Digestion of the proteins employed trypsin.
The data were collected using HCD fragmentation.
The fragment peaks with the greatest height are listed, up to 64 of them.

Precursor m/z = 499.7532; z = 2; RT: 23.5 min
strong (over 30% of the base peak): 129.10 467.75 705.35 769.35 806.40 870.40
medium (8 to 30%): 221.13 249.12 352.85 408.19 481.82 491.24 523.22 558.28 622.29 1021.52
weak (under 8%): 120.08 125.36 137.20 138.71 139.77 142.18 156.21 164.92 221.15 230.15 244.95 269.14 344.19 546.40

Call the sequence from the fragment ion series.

A neutral mass of 997.492 Da follows from the precursor at m/z 499.7532 with charge 2+.

y ladder, starting at 19.018 for water plus a proton, read from the C-terminus:
y? 408.19: +389.17 = an open gap
y? 523.22: +115.03 = D
y? 622.29: +99.07 = V
y? 769.35: +147.06 = F
y? 870.40: +101.05 = T
Taking the last y ion from MH+ leaves 128.10 = K

b ladder, read from the N-terminal end, beginning with a proton (1.007):
b2 230.15: +229.14 = a gap, perhaps K + T
b? 705.35: +475.20 = an open gap
The gap from the last b ion to the whole peptide (MH+, less water) is 275.14, which corresponds to a gap, perhaps F + Q, or K + M(+15.99)

Joining the ladders at b 705.35 and y 408.19: 114.03 = N

These singly charged ions give only part of the sequence: KTFVDN[275.14].

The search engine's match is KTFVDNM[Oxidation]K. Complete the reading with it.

M[Oxidation]K accounts for the 275.14 gap (calc. 275.130).
The whole peptide comes to 997.490 Da, against 997.492 measured.

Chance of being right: 99%
Peaks accounted for: 408.19 is y3; 523.22 is y4; 622.29 is y5; 769.35 is y6; 870.40 is y7; 230.15 is b2; 705.35 is b6; 129.10 is y1-H2O; 344.19 is y3-CH4SO; 806.40 is y7-CH4SO; 467.75 is p-CH4SO++; 491.24 is p-NH3++; 120.08 is imm(F)